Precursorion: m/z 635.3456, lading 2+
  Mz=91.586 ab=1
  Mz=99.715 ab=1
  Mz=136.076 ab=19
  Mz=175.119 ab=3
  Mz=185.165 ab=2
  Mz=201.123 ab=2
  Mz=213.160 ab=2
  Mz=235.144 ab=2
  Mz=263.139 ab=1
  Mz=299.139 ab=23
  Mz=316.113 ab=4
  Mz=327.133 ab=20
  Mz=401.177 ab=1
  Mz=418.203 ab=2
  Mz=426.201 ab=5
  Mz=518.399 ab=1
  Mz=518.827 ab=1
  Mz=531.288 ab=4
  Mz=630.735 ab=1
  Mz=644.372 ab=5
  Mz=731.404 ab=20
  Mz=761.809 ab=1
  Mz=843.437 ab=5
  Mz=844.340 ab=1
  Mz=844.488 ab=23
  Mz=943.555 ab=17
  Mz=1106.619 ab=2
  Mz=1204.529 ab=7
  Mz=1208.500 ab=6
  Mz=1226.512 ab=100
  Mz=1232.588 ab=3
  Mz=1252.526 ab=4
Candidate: YYVLSLLNER
Confidence in the match: 99%
Modifications: none
Calculated mass: 1268.6765 Da
Precursor mass error: +0.1 ppm
Share of listed intensity explained: 53%
Bond coverage: 8 of 9
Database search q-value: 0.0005
Marked peaks:
* 136.076 = immonium Y
* 175.119 = y1
* 185.165 = internal VL-CO
* 201.123 = internal LS
* 213.160 = internal VL
* 235.144 = internal YV-CO
* 263.139 = internal YV
* 299.139 = a2
* 327.133 = b2
* 401.177 = y3-NH3
* 418.203 = y3
* 426.201 = b3
* 531.288 = y4
* 644.372 = y5
* 731.404 = y6
* 844.488 = y7
* 943.555 = y8
* 1106.619 = y9

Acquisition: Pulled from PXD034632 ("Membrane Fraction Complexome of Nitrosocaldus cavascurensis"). In terms of species, the sample is from Candidatus Nitrosocaldus cavascurensis. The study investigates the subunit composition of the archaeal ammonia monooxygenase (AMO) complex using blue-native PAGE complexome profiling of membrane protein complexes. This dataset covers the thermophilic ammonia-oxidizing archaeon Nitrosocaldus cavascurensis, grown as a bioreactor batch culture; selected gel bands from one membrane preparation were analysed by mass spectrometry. Experimental condition: material: cell membrane fraction; medium: freshwater medium with 1 mM ammonium chloride and 1 mM pyruvate; setting: bioreactor batch culture at 68 °C, pH 7.0; extract: n-dodecyl-beta-D-maltoside solubilized membrane proteins, blue-native PAGE gel bands. The digestion used trypsin. The experiment used Q Exactive HF as its mass spectrometer. Where isotope peaks gave a fragment's charge, it was converted to its singly charged m/z.